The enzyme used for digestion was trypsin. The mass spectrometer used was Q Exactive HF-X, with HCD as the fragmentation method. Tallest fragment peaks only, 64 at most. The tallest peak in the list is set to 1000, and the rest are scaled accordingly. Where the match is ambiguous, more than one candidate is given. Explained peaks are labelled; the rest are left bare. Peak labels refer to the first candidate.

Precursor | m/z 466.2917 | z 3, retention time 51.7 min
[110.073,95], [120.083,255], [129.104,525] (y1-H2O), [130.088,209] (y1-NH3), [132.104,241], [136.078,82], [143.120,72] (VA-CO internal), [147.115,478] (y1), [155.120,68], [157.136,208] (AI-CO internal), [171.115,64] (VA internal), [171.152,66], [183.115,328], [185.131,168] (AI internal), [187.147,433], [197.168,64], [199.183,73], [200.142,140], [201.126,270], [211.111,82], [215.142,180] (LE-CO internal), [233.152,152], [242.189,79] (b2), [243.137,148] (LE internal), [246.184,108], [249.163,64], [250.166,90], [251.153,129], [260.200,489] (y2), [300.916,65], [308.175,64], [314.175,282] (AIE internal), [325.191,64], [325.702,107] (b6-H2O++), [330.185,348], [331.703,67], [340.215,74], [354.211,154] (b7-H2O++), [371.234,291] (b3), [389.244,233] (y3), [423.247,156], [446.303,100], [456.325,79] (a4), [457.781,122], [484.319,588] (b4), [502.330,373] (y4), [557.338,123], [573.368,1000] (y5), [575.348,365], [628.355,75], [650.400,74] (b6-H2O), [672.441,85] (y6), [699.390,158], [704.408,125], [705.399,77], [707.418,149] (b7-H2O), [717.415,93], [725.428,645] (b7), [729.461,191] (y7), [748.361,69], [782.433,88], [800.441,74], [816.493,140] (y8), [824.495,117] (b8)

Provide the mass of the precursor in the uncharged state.
Computed: 1395.853 Da. Method: (m/z − 1.00728) × 3.

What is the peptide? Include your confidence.
KLELPSGVAIEIK
Chance of being right: 99%

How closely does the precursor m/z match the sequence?
The theoretical value, m/z 466.2852, yields a relative error of +14.0 ppm.

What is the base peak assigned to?
m/z 573.368 is identified as y5, representing the last 5 residues (AIEIK), charge 1+.

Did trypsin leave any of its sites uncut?
1 missed: after K1.